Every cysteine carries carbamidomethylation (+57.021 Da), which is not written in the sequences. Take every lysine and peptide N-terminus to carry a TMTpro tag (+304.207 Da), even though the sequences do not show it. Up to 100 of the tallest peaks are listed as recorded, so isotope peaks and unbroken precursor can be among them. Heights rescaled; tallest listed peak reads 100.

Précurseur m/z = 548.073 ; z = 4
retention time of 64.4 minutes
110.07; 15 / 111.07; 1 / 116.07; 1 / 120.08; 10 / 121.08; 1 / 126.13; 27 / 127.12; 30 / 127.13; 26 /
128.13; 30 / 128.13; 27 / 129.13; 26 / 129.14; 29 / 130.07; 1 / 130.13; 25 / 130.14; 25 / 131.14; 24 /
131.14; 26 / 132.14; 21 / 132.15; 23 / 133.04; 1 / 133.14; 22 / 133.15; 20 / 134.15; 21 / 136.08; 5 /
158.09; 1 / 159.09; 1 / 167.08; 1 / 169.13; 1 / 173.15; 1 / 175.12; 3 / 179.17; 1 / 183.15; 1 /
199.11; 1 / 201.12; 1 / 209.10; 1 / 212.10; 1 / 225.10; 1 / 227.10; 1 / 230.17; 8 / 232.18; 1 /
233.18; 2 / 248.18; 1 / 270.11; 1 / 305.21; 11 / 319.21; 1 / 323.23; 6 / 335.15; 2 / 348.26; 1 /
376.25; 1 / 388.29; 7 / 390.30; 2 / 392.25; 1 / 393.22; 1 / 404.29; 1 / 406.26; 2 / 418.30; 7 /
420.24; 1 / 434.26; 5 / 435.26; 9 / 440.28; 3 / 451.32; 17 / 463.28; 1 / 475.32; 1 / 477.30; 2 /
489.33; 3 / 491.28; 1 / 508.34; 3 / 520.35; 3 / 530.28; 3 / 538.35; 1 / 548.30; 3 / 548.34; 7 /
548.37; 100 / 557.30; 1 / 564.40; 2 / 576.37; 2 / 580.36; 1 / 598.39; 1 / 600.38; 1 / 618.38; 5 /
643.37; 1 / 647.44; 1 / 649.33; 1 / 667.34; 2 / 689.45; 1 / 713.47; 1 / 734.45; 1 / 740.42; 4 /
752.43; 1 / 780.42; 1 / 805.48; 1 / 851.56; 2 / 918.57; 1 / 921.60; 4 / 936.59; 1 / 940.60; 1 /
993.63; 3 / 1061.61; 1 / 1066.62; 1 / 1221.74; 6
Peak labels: immonium H = 110.07 | immonium H M+1 = 111.07 | immonium F = 120.08 | immonium F M+1 = 121.08 | tag reporter = 126.13 | tag reporter = 127.12 | tag reporter = 127.13 | tag reporter = 128.13 | tag reporter = 128.13 | tag reporter = 129.13 | tag reporter = 129.14 | tag reporter = 130.13 | tag reporter = 130.14 | tag reporter = 131.14 | tag reporter = 131.14 | tag reporter = 132.14 | tag reporter = 132.15 | tag reporter = 133.14 | tag reporter = 133.15 | tag reporter = 134.15 | y1-NH3 = 158.09 | y1 = 175.12 | cleaved tag = 305.21 | y3 = 393.22 | y4 = 530.28 | y5 = 643.37 | y6 = 740.42 | b2 = 851.56 | b4 = 993.63 | b6 = 1221.74
Proposed sequence: KNAALDVEPIHAFR
Certainty: very strong, 99%
Formula: C87[13C]14H163N23[15N]4O26 | Theoretical neutral mass: 2188.2614 Da | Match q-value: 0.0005

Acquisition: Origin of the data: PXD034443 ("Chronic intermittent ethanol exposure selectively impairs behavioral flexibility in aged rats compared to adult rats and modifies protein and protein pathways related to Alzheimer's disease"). The biological material was derived from Rattus norvegicus. Sample details: material: hippocampus; time: young adult (8 weeks old at start); tmt mix: ethanol gavage and water gavage rats; fraction: 8. The proteins underwent trypsin digestion. Data acquired on Q Exactive HF.